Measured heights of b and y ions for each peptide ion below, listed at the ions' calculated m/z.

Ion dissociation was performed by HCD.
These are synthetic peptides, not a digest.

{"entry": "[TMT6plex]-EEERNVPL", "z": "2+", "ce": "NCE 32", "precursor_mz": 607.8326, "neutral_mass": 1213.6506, "data": [[229.155, 100, "y2"], [328.223, 4, "y3"], [359.213, 14, "b1"], [387.203, 23, "b4++"], [444.225, 57, "b5++"], [488.255, 25, "b2"], [493.759, 62, "b6++"], [542.285, 20, "b7++"], [598.367, 18, "y5"], [617.298, 19, "b3"], [727.410, 25, "y6"], [856.452, 13, "y7"], [887.442, 3, "b5"], [986.510, 18, "b6"]]}

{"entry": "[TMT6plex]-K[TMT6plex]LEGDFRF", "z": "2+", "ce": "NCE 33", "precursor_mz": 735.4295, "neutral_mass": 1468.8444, "data": [[166.086, 2, "y1"], [322.187, 29, "y2"], [469.256, 100, "y3"], [501.305, 13, "b5++"], [574.839, 2, "b6++"], [587.428, 10, "b1"], [641.304, 6, "y5"], [652.890, 10, "b7++"], [700.512, 3, "b2"], [770.347, 1, "y6"], [829.555, 6, "b3"], [883.431, 2, "y7"], [886.576, 1, "b4"], [1001.603, 53, "b5"], [1148.672, 1, "b6"]]}

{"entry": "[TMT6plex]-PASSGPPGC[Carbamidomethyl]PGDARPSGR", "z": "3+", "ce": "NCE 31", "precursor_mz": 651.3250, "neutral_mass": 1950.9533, "data": [[175.119, 4, "y1"], [286.667, 2, "y5++"], [322.185, 100, "y6++"], [379.699, 1, "y7++"], [398.260, 4, "b2"], [416.225, 8, "y4"], [456.736, 7, "y9++"], [485.292, 3, "b3"], [536.751, 1, "y10++"], [572.324, 5, "b4"], [629.346, 19, "b5"], [643.363, 6, "y6"], [662.315, 5, "y13++"], [690.824, 5, "y14++"], [726.398, 1, "b6"], [734.341, 6, "y15++"], [768.875, 7, "b14++"], [777.858, 7, "y16++"], [813.376, 4, "y17++"], [880.473, 6, "b8"], [889.428, 7, "b17++"], [912.465, 4, "y9"], [1040.503, 7, "b9"], [1226.569, 1, "y12"], [1309.604, 30, "b12"]]}

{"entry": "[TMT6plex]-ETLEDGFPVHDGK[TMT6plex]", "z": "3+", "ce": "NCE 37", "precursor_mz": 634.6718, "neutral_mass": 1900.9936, "data": [[343.195, 100, "y4++"], [359.213, 10, "b1"], [376.276, 7, "y1"], [392.729, 7, "y5++"], [433.297, 79, "y2"], [441.256, 31, "y6++"], [460.260, 12, "b2"], [514.790, 2, "y7++"], [543.301, 6, "y8++"], [548.324, 88, "y3"], [573.345, 21, "b3"], [677.846, 1, "b10++"], [685.383, 62, "y4"], [702.387, 18, "b4"], [735.359, 3, "b11++"], [772.401, 1, "y12++"], [784.451, 16, "y5"], [817.414, 42, "b5"], [874.436, 87, "b6"], [881.504, 21, "y6"], [1021.504, 68, "b7"], [1085.594, 1, "y8"], [1118.557, 7, "b8"], [1200.621, 1, "y9"], [1217.625, 12, "b9"]]}